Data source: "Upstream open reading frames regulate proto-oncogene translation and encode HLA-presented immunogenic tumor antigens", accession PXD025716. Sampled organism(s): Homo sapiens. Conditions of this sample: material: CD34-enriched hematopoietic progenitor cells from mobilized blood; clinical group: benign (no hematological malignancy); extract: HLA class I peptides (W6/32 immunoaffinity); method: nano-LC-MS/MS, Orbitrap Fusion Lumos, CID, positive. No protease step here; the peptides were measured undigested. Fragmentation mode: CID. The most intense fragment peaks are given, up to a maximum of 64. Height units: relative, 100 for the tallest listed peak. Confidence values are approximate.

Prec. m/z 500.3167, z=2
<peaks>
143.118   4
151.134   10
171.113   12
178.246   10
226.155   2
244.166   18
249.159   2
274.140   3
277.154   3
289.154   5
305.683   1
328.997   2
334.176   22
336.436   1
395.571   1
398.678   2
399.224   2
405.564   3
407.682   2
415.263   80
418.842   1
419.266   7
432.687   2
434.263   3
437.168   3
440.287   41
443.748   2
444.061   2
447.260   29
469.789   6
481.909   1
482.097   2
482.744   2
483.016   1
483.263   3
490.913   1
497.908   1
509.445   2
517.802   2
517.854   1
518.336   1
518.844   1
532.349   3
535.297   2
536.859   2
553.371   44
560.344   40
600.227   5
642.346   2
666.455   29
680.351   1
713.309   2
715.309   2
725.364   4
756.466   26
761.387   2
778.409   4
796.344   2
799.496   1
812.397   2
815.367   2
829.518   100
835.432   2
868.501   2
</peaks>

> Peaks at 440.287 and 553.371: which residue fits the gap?
The step is 113.084; leucine or isoleucine (L/I) has residue mass 113.084 and matches it.

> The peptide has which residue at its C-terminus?
Lysine (K).

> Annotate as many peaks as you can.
{"244.166": "y2 +PK", "440.287": "y4 +PV", "553.371": "y5 +L", "666.455": "y6 +L", "829.518": "y7 +Y", "415.263": "y7^2", "171.113": "b2 +AV", "334.176": "b3 +Y", "447.260": "b4 +L", "560.344": "b5 +L", "756.466": "b7 +PV", "226.155": "y2-18", "143.118": "a2", "419.266": "a4", "532.349": "a5", "249.159": "int YL-28", "277.154": "int YL"}

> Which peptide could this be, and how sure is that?
* AVYLLPVPK | 0.99

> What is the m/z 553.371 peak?
m/z 553.371: y5, the last 5 residues (LPVPK), charge 1+.

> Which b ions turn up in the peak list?
b2, b3, b4, b5 and b7.